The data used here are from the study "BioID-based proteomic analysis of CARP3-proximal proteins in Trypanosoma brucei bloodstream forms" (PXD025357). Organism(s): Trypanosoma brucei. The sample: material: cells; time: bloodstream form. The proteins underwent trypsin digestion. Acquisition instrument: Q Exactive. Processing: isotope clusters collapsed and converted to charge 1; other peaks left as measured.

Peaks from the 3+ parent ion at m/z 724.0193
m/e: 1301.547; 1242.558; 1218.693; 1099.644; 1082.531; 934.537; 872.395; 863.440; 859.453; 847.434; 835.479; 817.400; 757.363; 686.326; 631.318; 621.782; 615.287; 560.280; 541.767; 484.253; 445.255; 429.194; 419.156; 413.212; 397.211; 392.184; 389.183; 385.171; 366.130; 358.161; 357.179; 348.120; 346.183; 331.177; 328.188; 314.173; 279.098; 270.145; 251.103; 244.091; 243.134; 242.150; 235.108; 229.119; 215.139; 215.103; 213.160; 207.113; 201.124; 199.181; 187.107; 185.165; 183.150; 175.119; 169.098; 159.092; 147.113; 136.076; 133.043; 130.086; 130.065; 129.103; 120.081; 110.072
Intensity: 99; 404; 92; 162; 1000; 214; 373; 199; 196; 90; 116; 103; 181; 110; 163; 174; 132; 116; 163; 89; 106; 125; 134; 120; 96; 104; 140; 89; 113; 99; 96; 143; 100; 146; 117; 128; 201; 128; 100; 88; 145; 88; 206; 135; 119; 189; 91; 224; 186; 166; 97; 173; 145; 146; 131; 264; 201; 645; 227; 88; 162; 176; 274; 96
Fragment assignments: y1 at 147.113, y3 at 413.212, y3++ at 207.113, y4 at 484.253, y5 at 615.287, y6 at 686.326, y7 at 757.363, y8 at 872.395, y10 at 1082.531, y10++ at 541.767, y11 at 1242.558, y11++ at 621.782, b2 at 215.103, b3 at 328.188, y1-H2O at 129.103, y1-NH3 at 130.086, a2 at 187.107, internal-LEA at 314.173, internal-DLE at 358.161, immonium H at 110.072, immonium C(cam) at 133.043
Potential peptides:
- VDLEALTSVC[Carbamidomethyl]PIDAAMAHEK	secure, 99%
PTMs: carbamidomethylation on C10
Formula: C92H152N24O32S2
Share of listed intensity explained: 40%
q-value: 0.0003
Source protein: non-specific serine/threonine protein kinase (Tb04.24M18.60, Q580Q4)
Protein positions: 385-404
Species: Trypanosoma brucei
Neutral mass: 2169.036 Da
Order not shown by the fragments: V1-D2, E4-V9, P11-I12, H18-E19